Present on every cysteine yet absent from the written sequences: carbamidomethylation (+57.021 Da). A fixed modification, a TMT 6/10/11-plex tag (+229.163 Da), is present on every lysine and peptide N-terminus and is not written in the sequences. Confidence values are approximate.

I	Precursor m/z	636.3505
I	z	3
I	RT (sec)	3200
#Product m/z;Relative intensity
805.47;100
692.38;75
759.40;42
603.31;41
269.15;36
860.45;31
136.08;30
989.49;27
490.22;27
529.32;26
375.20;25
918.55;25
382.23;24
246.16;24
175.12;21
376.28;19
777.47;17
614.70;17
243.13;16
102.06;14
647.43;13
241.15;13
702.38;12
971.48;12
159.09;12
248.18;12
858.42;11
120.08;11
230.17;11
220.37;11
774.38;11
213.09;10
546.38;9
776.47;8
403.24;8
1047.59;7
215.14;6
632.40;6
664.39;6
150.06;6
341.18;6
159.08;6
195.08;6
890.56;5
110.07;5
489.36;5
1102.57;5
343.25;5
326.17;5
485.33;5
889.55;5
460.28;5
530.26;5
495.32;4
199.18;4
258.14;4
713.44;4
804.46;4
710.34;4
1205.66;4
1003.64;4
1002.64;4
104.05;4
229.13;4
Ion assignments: 102.06 [Imm-E], 136.08 [Imm-Y], 159.08 [internal TG], 175.12 [y1], 215.14 [internal IE-CO], 229.13 [y2-NH3], 230.17 [intact tag], 243.13 [internal IE], 246.16 [y2], 258.14 [internal TGV], 343.25 [b1], 375.20 [y3], 490.22 [y4], 529.32 [b3], 603.31 [y5], 664.39 [a4], 692.38 [b4], 702.38 [y6], 759.40 [y7], 774.38 [y14-NH3²⁺], 777.47 [a5], 805.47 [b5], 860.45 [y8], 890.56 [a6], 918.55 [b6], 971.48 [y9-H2O], 989.49 [y9], 1047.59 [b7], 1102.57 [y10], 1205.66 [b9]
Best candidate: LGEYLIETGVLDEAR (0.99)
PTMs: only the fixed ones | Monoisotopic mass: 1906.0250 Da | Share of listed intensity explained: 68% | Cleavages seen: 13 of 14 | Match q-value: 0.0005 | Order not shown by the fragments: G2-E3

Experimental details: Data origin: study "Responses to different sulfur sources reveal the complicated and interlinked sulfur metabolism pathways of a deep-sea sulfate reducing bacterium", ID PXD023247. Material from Oceanidesulfovibrio marinus was analysed. Recorded for this sample: run type: fraction series; strain: CS1; material: cells. The proteins were cleaved with trypsin. Fragmentation was carried out by HCD, with Q Exactive Plus as the instrument.